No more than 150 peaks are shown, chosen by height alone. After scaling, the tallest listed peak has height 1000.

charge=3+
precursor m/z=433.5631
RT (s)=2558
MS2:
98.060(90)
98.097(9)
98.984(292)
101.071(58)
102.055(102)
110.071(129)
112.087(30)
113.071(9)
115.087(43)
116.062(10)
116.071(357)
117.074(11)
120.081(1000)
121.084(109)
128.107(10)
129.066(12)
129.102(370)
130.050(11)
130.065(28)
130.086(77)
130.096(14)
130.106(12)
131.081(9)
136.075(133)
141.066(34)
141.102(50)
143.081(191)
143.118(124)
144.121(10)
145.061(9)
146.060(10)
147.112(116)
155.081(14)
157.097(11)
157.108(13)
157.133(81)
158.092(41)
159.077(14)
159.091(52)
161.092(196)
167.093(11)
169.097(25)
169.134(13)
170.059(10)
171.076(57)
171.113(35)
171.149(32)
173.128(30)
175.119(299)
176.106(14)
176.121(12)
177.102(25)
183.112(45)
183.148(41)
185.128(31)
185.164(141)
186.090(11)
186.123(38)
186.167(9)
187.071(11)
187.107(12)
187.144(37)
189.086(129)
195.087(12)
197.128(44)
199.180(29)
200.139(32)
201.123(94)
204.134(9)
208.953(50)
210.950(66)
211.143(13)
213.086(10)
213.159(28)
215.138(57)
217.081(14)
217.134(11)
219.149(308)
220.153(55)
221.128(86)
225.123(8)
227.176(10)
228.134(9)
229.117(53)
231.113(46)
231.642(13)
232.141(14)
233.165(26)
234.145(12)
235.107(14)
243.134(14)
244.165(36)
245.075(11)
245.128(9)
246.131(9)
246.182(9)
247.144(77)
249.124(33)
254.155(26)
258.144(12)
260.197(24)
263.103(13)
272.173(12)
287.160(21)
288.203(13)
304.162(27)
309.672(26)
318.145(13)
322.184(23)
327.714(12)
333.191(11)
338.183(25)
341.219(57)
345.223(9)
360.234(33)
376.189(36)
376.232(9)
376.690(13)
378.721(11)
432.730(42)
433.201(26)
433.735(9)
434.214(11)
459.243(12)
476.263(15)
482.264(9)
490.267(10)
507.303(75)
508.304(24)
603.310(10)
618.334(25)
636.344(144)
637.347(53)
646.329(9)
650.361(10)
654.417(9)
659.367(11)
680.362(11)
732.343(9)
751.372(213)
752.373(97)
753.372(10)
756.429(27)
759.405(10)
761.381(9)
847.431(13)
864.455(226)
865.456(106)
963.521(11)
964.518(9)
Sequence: STFVLDEFK[+57.0215]R (75%)
Measured neutral mass: 1297.667 Da
Assigned peaks: 102.06: E immonium | 112.09: R-NH3 immonium | 120.08: F immonium | 121.08: F immonium M+1 | 157.11: y1-H2O | 158.09: y1-NH3 | 161.09: a2 | 171.08: b2-H2O | 175.12: y1 | 176.12: y1 M+1 | 189.09: b2 | 254.16: y3^2 | 309.67: y4-H2O^2 | 318.15: b3-H2O | 360.23: y2 | 376.19: y5^2 | 376.69: y5^2 M+1 | 482.26: y7^2 | 507.30: y3 | 508.30: y3 M+1 | 618.33: y4-H2O | 636.34: y4 | 637.35: y4 M+1 | 751.37: y5 | 752.37: y5 M+1 | 753.37: y5 M+2 | 847.43: y6-NH3 | 864.46: y6 | 865.46: y6 M+1 | 963.52: y7 | 964.52: y7 M+1

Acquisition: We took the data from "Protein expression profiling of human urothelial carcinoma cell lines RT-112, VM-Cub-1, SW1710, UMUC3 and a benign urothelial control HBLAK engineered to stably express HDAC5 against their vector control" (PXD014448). Sample origin: Homo sapiens. The sample: strain: SW1710; material: cultured cells; genotype: HDAC5 overexpression (lentiviral); health: urothelial carcinoma; medium: DMEM GlutaMAX with 10% fetal calf serum. Digested with trypsin. Data were collected with HCD fragmentation on Q Exactive.